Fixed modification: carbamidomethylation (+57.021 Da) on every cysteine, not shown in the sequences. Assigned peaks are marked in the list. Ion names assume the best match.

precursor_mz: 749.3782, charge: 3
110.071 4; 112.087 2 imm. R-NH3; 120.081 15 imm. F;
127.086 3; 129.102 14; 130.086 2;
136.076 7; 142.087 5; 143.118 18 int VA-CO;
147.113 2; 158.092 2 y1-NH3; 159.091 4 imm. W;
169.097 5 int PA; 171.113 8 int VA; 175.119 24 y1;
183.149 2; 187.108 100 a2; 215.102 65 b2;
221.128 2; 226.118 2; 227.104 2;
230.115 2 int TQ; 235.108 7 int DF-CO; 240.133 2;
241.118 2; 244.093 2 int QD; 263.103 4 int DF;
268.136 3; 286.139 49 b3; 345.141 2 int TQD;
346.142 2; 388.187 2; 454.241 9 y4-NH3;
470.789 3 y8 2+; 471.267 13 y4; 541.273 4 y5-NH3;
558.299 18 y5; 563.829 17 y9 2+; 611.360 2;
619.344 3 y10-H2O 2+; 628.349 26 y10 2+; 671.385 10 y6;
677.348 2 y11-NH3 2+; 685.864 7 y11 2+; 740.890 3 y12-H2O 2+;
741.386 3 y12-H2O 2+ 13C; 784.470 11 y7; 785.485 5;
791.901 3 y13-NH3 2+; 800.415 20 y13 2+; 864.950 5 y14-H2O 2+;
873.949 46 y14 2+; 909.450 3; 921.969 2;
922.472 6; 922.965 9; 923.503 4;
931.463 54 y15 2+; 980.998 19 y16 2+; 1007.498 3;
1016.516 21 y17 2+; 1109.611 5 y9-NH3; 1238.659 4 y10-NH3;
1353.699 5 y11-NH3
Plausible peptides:
#1 DVAVDFTQDEWRLLSPAQR (confidence 0.99)
Chemical formula: C99H152N28O32 | Share of listed intensity explained: 87% | Stretches of unproven order: D1-V2, T7-Q8, P16-Q18

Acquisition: Sample conditions: run type: standard. The fragments were produced by HCD. No biological sample was used; the peptides were synthesised.